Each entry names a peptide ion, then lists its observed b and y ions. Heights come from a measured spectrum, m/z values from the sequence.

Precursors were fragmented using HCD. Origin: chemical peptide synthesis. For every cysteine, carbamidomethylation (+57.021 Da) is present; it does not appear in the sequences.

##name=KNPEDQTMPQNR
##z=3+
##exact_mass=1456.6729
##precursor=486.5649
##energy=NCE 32
mz;I;assignment
175.119;0.07;y1
243.145;0.04;b2
257.640;0.19;y4 2+
289.162;0.02;y2
292.637;0.01;b5 2+
323.160;0.01;y5 2+
356.667;0.01;b6 2+
407.190;0.02;b7 2+
417.220;0.05;y3
469.241;0.06;b4
514.273;1.00;y4
584.267;0.07;b5
585.266;0.02;b10 2+
645.314;0.10;y5
712.326;0.06;b6
746.361;0.06;y6
813.374;0.10;b7

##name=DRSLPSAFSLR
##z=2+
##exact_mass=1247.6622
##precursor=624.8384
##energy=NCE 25
mz;I;assignment
175.119;0.06;y1
272.135;0.04;b2
288.203;0.01;y2
359.167;0.02;b3
364.190;0.01;b7 2+
375.235;0.01;y3
389.216;0.01;y7 2+
472.251;0.01;b4
481.241;0.01;b9 2+
522.303;0.01;y4
567.325;1.00;y10 2+
593.341;0.01;y5
656.336;0.01;b6
727.373;0.01;b7
777.425;0.07;y7
874.442;0.01;b8
890.509;0.01;y8
961.474;0.01;b9
977.541;0.04;y9
1074.558;0.03;b10

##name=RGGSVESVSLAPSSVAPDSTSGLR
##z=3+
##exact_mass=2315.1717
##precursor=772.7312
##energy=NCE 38
mz;I;assignment
175.119;0.25;y1
337.167;0.05;b7 2+
345.224;0.04;y3
386.701;0.02;b8 2+
416.712;0.11;y8 2+
430.217;0.11;b9 2+
432.257;0.06;y4
452.230;0.02;y9 2+
457.252;0.13;b5
522.278;0.02;b11 2+
533.304;0.05;y5
586.294;0.32;b6
620.336;0.61;y6
637.323;0.04;y13 2+
673.326;0.26;b7
735.363;0.14;y7
772.395;0.17;b8
832.416;1.00;y8
859.427;0.34;b9
892.445;0.02;b19 2+
903.453;0.55;y9
972.511;0.24;b10
1002.521;0.12;y10
1043.548;0.54;b11
1089.553;0.12;y11
1176.585;0.14;y12
1227.633;0.02;b13
1273.638;0.45;y13
1344.675;0.04;y14
1457.759;0.03;y15

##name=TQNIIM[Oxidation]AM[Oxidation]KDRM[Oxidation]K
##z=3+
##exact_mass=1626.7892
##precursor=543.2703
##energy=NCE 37
mz;I;assignment
147.113;0.03;y1
225.628;0.01;y3 2+
230.114;1.00;b2
283.142;0.01;y4 2+
294.148;0.10;y2
344.156;0.20;b3
347.189;0.01;y5 2+
420.707;0.02;y6 2+
450.249;0.20;y3
456.225;0.10;y7 2+
457.241;0.09;b4
529.743;0.19;y8 2+
565.276;0.16;y4
570.325;0.03;b5
586.285;0.32;y9 2+
642.827;0.12;y10 2+
693.371;0.14;y5
699.849;0.24;y11 2+
763.878;0.02;y12 2+
840.407;0.04;y6
911.444;0.10;y7
1058.479;0.06;y8
1171.563;0.03;y9

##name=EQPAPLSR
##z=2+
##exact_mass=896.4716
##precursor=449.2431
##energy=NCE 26
mz;I;assignment
175.119;0.01;y1
236.648;0.07;y4 2+
258.108;0.13;b2
262.151;0.02;y2
272.166;0.01;y5 2+
320.692;0.30;y6 2+
355.161;0.01;b3
375.235;0.01;y3
426.198;0.01;b4
472.288;0.36;y4
543.325;0.05;y5
640.378;1.00;y6

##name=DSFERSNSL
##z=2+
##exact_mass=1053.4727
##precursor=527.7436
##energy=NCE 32
mz;I;assignment
132.102;0.38;y1
203.066;0.34;b2
219.134;0.41;y2
350.135;0.02;b3
426.714;0.05;y7 2+
462.196;0.05;b8 2+
479.177;0.02;b4
576.310;0.34;y5
635.278;0.18;b5
705.353;0.89;y6
722.310;0.19;b6
836.353;0.54;b7
852.421;1.00;y7
923.385;0.35;b8
939.453;0.05;y8

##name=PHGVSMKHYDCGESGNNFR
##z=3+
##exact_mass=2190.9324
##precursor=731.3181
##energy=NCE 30
mz;I;assignment
235.119;0.52;b2
292.140;0.04;b3
519.253;0.05;b9 2+
576.766;0.06;b10 2+
694.327;0.16;y6
728.289;0.36;y12 2+
792.336;0.06;y13 2+
857.857;0.07;y14 2+
880.391;0.14;y8
901.373;0.24;y15 2+
950.907;0.13;y16 2+
979.418;1.00;y17 2+
1040.421;0.36;y9
1047.947;0.20;y18 2+
1155.448;0.28;y10
1318.512;0.34;y11
1455.571;0.16;y12

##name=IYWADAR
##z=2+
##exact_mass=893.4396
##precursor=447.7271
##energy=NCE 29
mz;I;assignment
175.119;0.08;y1
246.156;0.38;y2
277.155;0.09;b2
309.653;0.01;y5 2+
361.183;0.06;y3
391.185;0.01;y6 2+
432.220;0.26;y4
463.234;0.01;b3
618.299;1.00;y5
781.363;0.27;y6

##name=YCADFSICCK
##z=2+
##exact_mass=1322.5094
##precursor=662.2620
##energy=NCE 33
mz;I;assignment
147.113;0.06;y1
307.143;0.43;y2
324.101;0.57;b2
395.138;0.07;b3
407.683;0.01;y6 2+
467.174;1.00;y3
510.165;0.08;b4
580.258;0.25;y4
580.730;0.05;y9 2+
657.234;0.01;b5
667.290;0.43;y5
744.266;0.01;b6
814.359;0.40;y6
929.386;0.40;y7
1000.423;0.76;y8
1160.453;0.16;y9

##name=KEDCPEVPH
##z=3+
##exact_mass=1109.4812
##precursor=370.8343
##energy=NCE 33
mz;I;assignment
156.077;1.00;y1
176.603;0.01;y3 2+
187.090;0.01;b3 2+
253.130;0.79;y2
258.145;0.08;b2
267.105;0.02;b4 2+
289.650;0.14;y5 2+
352.198;0.08;y3
373.172;0.15;b3
481.241;0.04;y4
533.202;0.17;b4
578.293;0.03;y5
630.255;0.01;b5
759.298;0.01;b6

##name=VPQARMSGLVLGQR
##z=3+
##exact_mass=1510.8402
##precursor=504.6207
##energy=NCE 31
mz;I;assignment
175.119;0.07;y1
197.128;0.05;b2
237.145;0.05;y4 2+
286.679;0.03;y5 2+
303.178;0.02;y2
342.187;0.11;b6 2+
360.199;0.36;y3
385.703;0.01;b7 2+
414.213;0.01;b8 2+
470.755;0.19;b9 2+
473.283;0.53;y4
520.289;0.02;b10 2+
558.819;0.03;y10 2+
572.352;0.20;y5
594.338;0.30;y11 2+
658.367;0.82;y12 2+
669.372;0.05;b13 2+
685.436;0.02;y6
706.893;1.00;y13 2+
742.457;0.02;y7
827.419;0.05;b8
829.489;0.02;y8
940.503;0.17;b9
960.530;0.02;y9
1039.572;0.04;b10

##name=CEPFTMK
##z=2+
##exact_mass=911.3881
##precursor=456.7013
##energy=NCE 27
mz;I;assignment
147.113;0.21;y1
278.153;0.05;y2
290.081;0.26;b2
312.165;0.09;y5 2+
379.201;0.10;y3
387.133;0.01;b3
526.269;0.07;y4
623.322;1.00;y5
752.365;0.03;y6

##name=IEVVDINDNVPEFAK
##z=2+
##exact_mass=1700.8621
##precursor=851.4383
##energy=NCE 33
mz;I;assignment
147.113;0.04;y1
218.150;0.07;y2
243.134;1.00;b2
342.202;0.39;b3
365.218;0.12;y3
441.271;0.04;b4
494.261;0.02;y4
517.251;0.01;y9 2+
556.298;0.09;b5
573.793;0.01;y10 2+
591.314;0.88;y5
669.382;0.01;b6
680.841;0.01;y12 2+
690.382;0.05;y6
783.425;0.01;b7
804.425;0.06;y7
898.452;0.01;b8
919.452;0.06;y8
1012.495;0.01;b9
1033.495;0.15;y9
1111.563;0.01;b10
1146.579;0.07;y10
1208.616;0.01;b11
1261.606;0.14;y11
1360.674;0.08;y12
1459.743;0.03;y13
1588.785;0.01;y14

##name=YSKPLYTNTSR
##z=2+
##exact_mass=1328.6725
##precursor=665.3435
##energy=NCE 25
mz;I;assignment
175.119;0.02;y1
251.103;0.03;b2
262.151;0.01;y2
363.199;0.01;y3
379.198;0.12;b3
476.248;0.09;y8 2+
476.250;0.09;b4
477.242;0.02;y4
540.296;0.29;y9 2+
578.288;0.05;b10 2+
578.289;0.05;y5
583.812;0.06;y10 2+
589.334;0.02;b5
741.353;0.07;y6
752.398;0.02;b6
853.445;0.01;b7
854.437;0.04;y7
951.489;1.00;y8
1079.584;0.02;y9
1166.616;0.01;y10